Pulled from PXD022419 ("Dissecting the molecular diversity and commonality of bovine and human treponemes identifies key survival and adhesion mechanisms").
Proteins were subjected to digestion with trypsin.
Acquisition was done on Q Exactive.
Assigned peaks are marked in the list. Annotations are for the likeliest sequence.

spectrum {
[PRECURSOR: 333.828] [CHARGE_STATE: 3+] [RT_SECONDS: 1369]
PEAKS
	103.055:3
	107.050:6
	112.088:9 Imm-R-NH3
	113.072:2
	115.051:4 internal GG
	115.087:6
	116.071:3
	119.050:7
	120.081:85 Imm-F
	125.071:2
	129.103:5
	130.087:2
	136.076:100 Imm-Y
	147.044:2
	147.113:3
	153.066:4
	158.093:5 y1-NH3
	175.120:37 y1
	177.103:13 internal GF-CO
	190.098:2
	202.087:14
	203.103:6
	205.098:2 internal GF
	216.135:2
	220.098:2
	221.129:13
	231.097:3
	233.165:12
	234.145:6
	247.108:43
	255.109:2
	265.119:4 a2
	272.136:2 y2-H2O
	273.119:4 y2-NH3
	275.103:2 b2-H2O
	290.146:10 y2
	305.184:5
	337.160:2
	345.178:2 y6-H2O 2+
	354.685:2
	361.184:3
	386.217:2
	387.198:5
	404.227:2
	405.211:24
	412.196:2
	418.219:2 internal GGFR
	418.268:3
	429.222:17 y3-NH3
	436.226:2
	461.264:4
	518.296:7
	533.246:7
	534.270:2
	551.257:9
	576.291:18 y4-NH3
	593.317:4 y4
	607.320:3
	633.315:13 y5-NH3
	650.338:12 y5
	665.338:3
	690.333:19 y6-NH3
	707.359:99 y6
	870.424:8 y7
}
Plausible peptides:
  EYGGFRDR, 99%
Modifications: none | Cleavages seen: 6 of 7 | Protein: 6-phospho-beta-glucosidase (bglA, A0A0B7GVP2) | Order taken from the database: F5-R6